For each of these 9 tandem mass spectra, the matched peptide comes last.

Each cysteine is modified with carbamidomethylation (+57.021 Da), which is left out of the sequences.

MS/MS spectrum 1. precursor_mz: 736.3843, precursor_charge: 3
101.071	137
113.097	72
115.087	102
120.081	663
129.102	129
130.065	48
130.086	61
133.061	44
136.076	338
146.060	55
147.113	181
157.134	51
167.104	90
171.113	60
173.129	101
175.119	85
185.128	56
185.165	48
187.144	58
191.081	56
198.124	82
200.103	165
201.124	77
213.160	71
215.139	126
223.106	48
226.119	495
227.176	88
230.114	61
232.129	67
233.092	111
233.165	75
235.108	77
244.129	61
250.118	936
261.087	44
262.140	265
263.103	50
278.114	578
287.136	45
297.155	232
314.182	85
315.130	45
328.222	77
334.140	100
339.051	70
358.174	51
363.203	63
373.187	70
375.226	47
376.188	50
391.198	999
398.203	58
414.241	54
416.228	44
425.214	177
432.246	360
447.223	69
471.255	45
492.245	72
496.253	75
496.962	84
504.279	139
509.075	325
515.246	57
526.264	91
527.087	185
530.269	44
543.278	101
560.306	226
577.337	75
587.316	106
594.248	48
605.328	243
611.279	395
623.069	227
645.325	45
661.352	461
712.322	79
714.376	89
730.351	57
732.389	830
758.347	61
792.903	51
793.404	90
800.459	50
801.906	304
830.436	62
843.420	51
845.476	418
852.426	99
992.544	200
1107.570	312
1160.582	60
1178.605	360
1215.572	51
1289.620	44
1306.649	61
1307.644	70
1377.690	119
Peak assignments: 147.113 y1, 262.140 y2, 375.226 y3, 432.246 y4, 560.306 y5, 661.352 y6, 732.389 y7, 845.476 y8, 992.544 y9, 1107.570 y10, 1178.605 y11, 1306.649 y12, 1377.690 y13, 801.906 y15++, 852.426 y16++, 278.114 b2, 391.198 b3, 504.279 b4, 605.328 b5, 830.436 b7, 129.102 y1-H2O, 130.086 y1-NH3, 244.129 y2-H2O, 414.241 y4-H2O, 543.278 y5-NH3, 714.376 y7-H2O, 1160.582 y11-H2O, 1289.620 y12-NH3, 645.325 y12-NH3++, 792.903 y15-H2O++, 793.404 y15-NH3++, 843.420 y16-H2O++, 261.087 b2-NH3, 373.187 b3-H2O, 587.316 b5-H2O, 250.118 a2, 363.203 a3, 577.337 a5, 157.134 internal-LA-CO, 171.113 internal-GI, 185.128 internal-LA, 187.144 internal-LT-CO, 198.124 internal-PQ-CO, 200.103 internal-QA, 215.139 internal-LT, 226.119 internal-PQ, 227.176 internal-LL, 230.114 internal-TQ, 235.108 internal-DF-CO, 263.103 internal-DF, 287.136 internal-TQG, 297.155 internal-PQA, 315.130 internal-QAD, 328.222 internal-LLT, 334.140 internal-ADF, 358.174 internal-ATQG, 376.188 internal-DFL, 398.203 internal-TPQA, 425.214 internal-PQAQ, 447.223 internal-ADFL, 496.253 internal-PQAQA, 611.279 internal-PQAQAD, 101.071 imm Q, 120.081 imm F, 136.076 imm Y, 1307.644 y12 isotope
Top candidate: NYLLTPQAQADFLATQGIDK, probability 0.99
Formula: C99H155N25O32
Theoretical neutral mass: 2206.1270 Da
Explained intensity: 81%
Protein: Thiol:disulfide interchange protein (BTH_I0353, Q2T1N8)

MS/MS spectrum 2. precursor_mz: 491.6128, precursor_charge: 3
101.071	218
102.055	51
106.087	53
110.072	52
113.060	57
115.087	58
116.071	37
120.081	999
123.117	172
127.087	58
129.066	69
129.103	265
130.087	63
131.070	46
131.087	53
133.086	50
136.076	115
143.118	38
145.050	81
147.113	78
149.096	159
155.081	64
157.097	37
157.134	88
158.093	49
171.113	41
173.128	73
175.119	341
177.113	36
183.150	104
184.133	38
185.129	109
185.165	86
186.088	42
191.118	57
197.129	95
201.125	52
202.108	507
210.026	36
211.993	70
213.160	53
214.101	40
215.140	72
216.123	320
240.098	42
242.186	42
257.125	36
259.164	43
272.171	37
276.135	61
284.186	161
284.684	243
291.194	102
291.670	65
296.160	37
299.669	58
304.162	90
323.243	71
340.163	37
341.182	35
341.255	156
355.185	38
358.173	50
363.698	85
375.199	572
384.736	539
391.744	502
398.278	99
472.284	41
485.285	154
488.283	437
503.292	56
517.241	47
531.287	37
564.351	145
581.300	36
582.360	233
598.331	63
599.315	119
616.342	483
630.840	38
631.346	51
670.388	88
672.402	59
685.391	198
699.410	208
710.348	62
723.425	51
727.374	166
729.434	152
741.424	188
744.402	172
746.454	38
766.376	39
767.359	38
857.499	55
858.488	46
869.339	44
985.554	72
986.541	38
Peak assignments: 175.119 y1, 304.162 y2, 375.199 y3, 488.283 y4, 616.342 y5, 744.402 y6, 242.186 b2, 341.255 b3, 398.278 b4, 582.360 b6, 729.434 b7, 857.499 b8, 985.554 b9, 158.093 y1-NH3, 358.173 y3-NH3, 598.331 y5-H2O, 599.315 y5-NH3, 299.669 y5-H2O++, 727.374 y6-NH3, 363.698 y6-H2O++, 323.243 b3-H2O, 564.351 b6-H2O, 341.182 internal-VGPS, 101.071 imm Q, 102.055 imm E, 120.081 imm F
Top candidate: KLVGPSFQQIAER, probability 0.99
Formula: C66H109N19O19
Theoretical neutral mass: 1471.8147 Da
Explained intensity: 42%
Protein: Cytochrome c (C7S16_3840, A0AAW9CTW6)

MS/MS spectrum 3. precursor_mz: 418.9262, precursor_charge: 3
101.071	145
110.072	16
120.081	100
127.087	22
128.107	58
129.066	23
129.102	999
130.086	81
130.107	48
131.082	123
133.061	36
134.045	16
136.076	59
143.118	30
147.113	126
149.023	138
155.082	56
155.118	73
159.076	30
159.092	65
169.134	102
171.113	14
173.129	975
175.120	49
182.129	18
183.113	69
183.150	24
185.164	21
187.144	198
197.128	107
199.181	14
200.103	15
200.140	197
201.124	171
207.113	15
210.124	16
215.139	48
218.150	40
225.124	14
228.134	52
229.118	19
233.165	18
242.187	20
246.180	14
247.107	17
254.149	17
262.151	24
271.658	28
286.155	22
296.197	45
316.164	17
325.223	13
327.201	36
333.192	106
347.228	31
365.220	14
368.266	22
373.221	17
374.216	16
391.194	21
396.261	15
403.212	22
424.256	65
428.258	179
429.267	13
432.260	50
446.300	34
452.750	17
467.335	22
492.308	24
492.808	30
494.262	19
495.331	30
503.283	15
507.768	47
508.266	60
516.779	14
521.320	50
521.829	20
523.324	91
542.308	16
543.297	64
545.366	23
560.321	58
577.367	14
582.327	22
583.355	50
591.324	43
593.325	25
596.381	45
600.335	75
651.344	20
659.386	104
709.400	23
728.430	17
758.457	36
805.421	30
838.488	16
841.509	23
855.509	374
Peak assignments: 147.113 y1, 333.192 y2, 432.260 y3, 560.321 y4, 659.386 y5, 758.457 y6, 855.509 y7, 428.258 y7++, 492.308 y8++, 201.124 b2, 596.381 b6, 129.102 y1-H2O, 130.086 y1-NH3, 316.164 y2-NH3, 542.308 y4-H2O, 543.297 y4-NH3, 838.488 y7-NH3, 183.113 b2-H2O, 254.149 b3-H2O, 173.129 a2, 296.197 internal-PVV, 325.223 internal-KPV, 327.201 internal-VVQ, 396.261 internal-VAKP, 424.256 internal-PVVQ, 523.324 internal-PVVQV, 709.400 internal-PVVQVW, 101.071 imm Q, 159.092 imm W, 130.107 y1-H2O isotope, 492.808 y8++ isotope
Top candidate: TVAKPVVQVWK, probability 0.99
Formula: C60H99N15O14
Theoretical neutral mass: 1253.7496 Da
Explained intensity: 60%
Protein: DUF411 domain-containing protein (C7S16_6104, A0AAW9CR67)

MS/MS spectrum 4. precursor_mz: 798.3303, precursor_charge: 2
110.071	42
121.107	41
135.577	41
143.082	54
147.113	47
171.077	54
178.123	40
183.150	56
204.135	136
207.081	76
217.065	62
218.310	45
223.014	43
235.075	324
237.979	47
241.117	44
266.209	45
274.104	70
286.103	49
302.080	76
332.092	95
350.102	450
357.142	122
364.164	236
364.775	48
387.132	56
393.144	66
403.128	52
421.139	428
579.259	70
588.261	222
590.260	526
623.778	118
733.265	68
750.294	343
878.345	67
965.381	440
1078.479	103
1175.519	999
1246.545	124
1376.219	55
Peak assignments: 147.113 y1, 204.135 y2, 364.164 y3, 590.260 y5, 750.294 y6, 878.345 y7, 965.381 y8, 1078.479 y9, 1175.519 y10, 588.261 y10++, 1246.545 y11, 623.778 y11++, 235.075 b2, 350.102 b3, 421.139 b4, 733.265 y6-NH3, 579.259 y10-H2O++, 171.077 b2-CH4SO, 217.065 b2-H2O, 286.103 b3-CH4SO, 332.092 b3-H2O, 357.142 b4-CH4SO, 403.128 b4-H2O, 207.081 a2, 393.144 a4, 274.104 internal-SDA, 387.132 internal-CPE
Top candidate: M(ox)SDAPLSQCPECGK, probability 0.99
Formula: C62H102N18O25S3
Theoretical neutral mass: 1594.6426 Da
Explained intensity: 89%
Protein: Regulatory, FmdB family domain protein (C7S16_2913, A0AAW9D3R6)

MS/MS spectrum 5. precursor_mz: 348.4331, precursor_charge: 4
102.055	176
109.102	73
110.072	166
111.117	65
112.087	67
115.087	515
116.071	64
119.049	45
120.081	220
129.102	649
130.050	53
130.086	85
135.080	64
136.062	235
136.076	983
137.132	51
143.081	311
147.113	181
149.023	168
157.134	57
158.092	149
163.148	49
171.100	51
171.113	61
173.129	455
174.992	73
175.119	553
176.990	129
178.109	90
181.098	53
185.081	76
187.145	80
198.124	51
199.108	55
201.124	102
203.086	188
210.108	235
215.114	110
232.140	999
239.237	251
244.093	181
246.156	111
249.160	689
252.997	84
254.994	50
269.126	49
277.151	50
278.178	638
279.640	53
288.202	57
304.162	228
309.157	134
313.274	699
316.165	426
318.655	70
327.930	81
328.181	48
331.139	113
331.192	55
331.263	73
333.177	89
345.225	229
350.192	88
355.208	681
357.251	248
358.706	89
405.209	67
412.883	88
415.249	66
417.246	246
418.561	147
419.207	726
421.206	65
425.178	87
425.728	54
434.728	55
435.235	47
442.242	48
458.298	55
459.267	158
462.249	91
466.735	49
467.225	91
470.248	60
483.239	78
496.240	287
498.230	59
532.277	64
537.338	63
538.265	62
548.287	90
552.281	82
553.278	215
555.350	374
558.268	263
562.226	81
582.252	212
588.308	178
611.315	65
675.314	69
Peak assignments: 175.119 y1, 232.140 y2, 345.225 y3, 459.267 y4, 588.308 y5, 358.706 y6++, 415.249 y7++, 562.226 b4, 675.314 b5, 466.735 b7++, 158.092 y1-NH3, 215.114 y2-NH3, 442.242 y4-NH3, 350.192 y6-NH3++, 498.230 b4-CH4SO, 611.315 b5-CH4SO, 102.055 imm E, 112.087 imm R-NH3
Top candidate: M(ox)REEIKENLGR, probability 0.99
Formula: C56H99N19O20S
Theoretical neutral mass: 1389.7034 Da
Explained intensity: 18%
Protein: Trigger factor (tig, Q2SWQ8)

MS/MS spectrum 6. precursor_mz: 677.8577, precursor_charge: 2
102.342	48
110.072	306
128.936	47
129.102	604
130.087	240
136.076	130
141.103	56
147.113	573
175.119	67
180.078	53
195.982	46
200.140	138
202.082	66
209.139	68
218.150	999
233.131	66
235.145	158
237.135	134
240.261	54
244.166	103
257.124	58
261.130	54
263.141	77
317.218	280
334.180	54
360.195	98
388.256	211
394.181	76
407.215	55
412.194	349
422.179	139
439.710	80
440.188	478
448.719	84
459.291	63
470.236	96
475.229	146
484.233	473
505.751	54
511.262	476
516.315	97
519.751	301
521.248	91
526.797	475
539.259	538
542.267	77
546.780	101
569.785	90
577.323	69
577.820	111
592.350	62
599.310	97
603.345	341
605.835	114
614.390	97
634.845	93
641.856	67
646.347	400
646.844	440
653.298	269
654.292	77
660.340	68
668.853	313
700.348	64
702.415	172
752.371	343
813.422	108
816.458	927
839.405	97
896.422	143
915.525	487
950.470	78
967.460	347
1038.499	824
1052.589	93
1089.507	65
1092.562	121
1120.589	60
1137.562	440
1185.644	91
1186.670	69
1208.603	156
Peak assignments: 147.113 y1, 218.150 y2, 317.218 y3, 388.256 y4, 459.291 y5, 516.315 y6, 603.345 y7, 702.415 y8, 816.458 y9, 915.525 y10, 1052.589 y11, 526.797 y11++, 577.323 y12++, 605.835 y13++, 202.082 b3, 440.188 b5, 539.259 b6, 653.298 b7, 752.371 b8, 839.405 b9, 896.422 b10, 448.719 b10++, 967.460 b11, 484.233 b11++, 1038.499 b12, 519.751 b12++, 1137.562 b13, 1208.603 b14, 129.102 y1-H2O, 130.087 y1-NH3, 200.140 y2-H2O, 422.179 b5-H2O, 521.248 b6-H2O, 439.710 b10-H2O++, 475.229 b11-H2O++, 412.194 a5, 511.262 a6, 668.853 precursor-H2O++, 209.139 internal-HV-CO, 237.135 internal-HV, 110.072 imm H
Top candidate: SGGTHVNVSGAAVAK, probability 0.99
Formula: C56H95N19O20
Theoretical neutral mass: 1353.7001 Da
Explained intensity: 76%
Protein: Iron binding protein (C7S16_0078, A0AAW9CU19)

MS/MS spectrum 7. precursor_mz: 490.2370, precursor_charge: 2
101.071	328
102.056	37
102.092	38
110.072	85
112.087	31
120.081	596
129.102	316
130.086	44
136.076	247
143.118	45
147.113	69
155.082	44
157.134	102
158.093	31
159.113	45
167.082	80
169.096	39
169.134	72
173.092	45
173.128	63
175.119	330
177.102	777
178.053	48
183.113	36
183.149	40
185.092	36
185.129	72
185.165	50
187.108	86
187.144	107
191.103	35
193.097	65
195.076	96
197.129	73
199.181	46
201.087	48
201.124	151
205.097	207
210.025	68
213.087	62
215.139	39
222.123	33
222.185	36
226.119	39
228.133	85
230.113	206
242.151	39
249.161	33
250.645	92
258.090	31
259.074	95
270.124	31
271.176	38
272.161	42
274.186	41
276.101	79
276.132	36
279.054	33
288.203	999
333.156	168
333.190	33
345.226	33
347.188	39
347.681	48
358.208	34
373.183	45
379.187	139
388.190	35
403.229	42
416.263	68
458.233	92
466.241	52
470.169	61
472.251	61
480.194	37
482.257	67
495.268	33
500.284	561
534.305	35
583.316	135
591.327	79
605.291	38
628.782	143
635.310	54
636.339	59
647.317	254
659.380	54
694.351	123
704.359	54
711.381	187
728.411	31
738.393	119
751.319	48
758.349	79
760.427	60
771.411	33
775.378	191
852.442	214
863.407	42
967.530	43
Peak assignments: 175.119 y1, 288.203 y2, 403.229 y3, 500.284 y4, 250.645 y4++, 647.317 y5, 775.378 y6, 388.190 y6++, 205.097 b2, 333.156 b3, 480.194 b4, 158.093 y1-NH3, 271.176 y2-NH3, 583.316 y5-CH4SO, 711.381 y6-CH4SO, 758.349 y6-NH3, 379.187 y6-H2O++, 177.102 a2, 185.092 internal-PD-CO, 213.087 internal-PD, 276.101 internal-QM(ox), 276.132 internal-FQ, 101.071 imm Q, 112.087 imm R-NH3, 120.081 imm F
Top candidate: GFQM(ox)PDLR, probability 0.99
Formula: C42H66N12O13S
Theoretical neutral mass: 978.4593 Da
Explained intensity: 52%
Protein: Transglycosylase SLT domain protein (C7S16_0173, A0AAW9D1T5)

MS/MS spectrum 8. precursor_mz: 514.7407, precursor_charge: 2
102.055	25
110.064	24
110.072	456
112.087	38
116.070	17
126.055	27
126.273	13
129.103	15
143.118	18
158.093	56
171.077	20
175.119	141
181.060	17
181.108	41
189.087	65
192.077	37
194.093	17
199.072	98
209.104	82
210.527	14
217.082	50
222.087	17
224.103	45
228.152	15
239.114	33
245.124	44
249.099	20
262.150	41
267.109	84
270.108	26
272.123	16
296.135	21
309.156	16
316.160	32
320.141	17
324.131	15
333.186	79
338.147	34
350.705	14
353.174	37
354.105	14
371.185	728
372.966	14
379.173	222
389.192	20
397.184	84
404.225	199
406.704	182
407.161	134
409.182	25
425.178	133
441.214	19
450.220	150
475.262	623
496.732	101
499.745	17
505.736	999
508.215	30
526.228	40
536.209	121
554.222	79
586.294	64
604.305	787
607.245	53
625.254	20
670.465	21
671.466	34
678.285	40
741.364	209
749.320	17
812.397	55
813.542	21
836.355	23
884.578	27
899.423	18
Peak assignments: 175.119 y1, 262.150 y2, 333.186 y3, 404.225 y4, 475.262 y5, 604.305 y6, 741.364 y7, 371.185 y7++, 812.397 y8, 406.704 y8++, 450.220 y9++, 217.082 b2, 425.178 b4, 554.222 b5, 625.254 b6, 158.093 y1-NH3, 245.124 y2-NH3, 316.160 y3-NH3, 586.294 y6-H2O, 441.214 y9-H2O++, 199.072 b2-H2O, 270.108 b3-H2O, 536.209 b5-H2O, 607.245 b6-H2O, 678.285 b7-H2O, 749.320 b8-H2O, 836.355 b9-H2O, 102.055 a1, 189.087 a2, 397.184 a4, 526.228 a5, 505.736 precursor-H2O++, 181.108 internal-AH-CO, 209.104 internal-AH, 239.114 internal-HE-CO, 249.099 internal-HE-H2O, 267.109 internal-HE, 272.123 internal-EAA, 296.135 internal-SAH, 338.147 internal-AHE, 409.182 internal-AHEA, 110.072 imm H, 112.087 imm R-NH3
Top candidate: ESAHEAAASR, probability 0.99
Formula: C40H65N15O17
Theoretical neutral mass: 1027.4683 Da
Explained intensity: 85%
Protein: Efflux transporter, RND family, MFP subunit (C7S16_0568, A0AAW9D6V6)

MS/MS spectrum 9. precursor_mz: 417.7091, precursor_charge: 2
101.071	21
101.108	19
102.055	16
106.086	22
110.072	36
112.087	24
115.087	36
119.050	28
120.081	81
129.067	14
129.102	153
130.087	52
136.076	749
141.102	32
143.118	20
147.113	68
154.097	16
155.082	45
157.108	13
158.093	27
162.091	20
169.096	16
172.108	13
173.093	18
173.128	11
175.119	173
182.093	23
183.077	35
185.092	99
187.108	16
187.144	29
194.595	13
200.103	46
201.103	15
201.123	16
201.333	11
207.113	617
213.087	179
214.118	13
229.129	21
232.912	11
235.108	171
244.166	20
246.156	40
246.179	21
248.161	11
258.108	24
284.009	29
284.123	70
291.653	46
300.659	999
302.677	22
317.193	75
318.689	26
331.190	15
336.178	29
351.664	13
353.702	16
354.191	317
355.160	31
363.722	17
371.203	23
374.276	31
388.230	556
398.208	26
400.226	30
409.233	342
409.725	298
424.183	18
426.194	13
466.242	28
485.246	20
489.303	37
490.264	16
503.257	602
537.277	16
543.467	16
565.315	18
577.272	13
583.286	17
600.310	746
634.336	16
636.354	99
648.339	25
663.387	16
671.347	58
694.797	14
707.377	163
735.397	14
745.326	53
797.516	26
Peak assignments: 175.119 y1, 246.156 y2, 317.193 y3, 388.230 y4, 503.257 y5, 600.310 y6, 300.659 y6++, 671.347 y7, 336.178 y7++, 235.108 b2, 157.108 y1-H2O, 158.093 y1-NH3, 229.129 y2-NH3, 371.203 y4-NH3, 485.246 y5-H2O, 583.286 y6-NH3, 291.653 y6-H2O++, 207.113 a2, 141.102 internal-AP-CO, 169.096 internal-AP, 185.092 internal-PD-CO, 213.087 internal-PD, 214.118 internal-AAA, 258.108 internal-DAA, 284.123 internal-APD, 355.160 internal-APDA, 112.087 imm R-NH3, 136.076 imm Y
Top candidate: YAPDAAAR, probability 0.99
Formula: C36H55N11O12
Theoretical neutral mass: 833.4032 Da
Explained intensity: 67%
Protein: Outer membrane protein assembly factor BamD (yfiO, A0AAW9D3B1)

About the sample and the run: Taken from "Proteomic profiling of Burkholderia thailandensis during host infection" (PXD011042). The study covers Homo sapiens and Burkholderia thailandensis. Enzyme: trypsin. MS instrument: Q Exactive.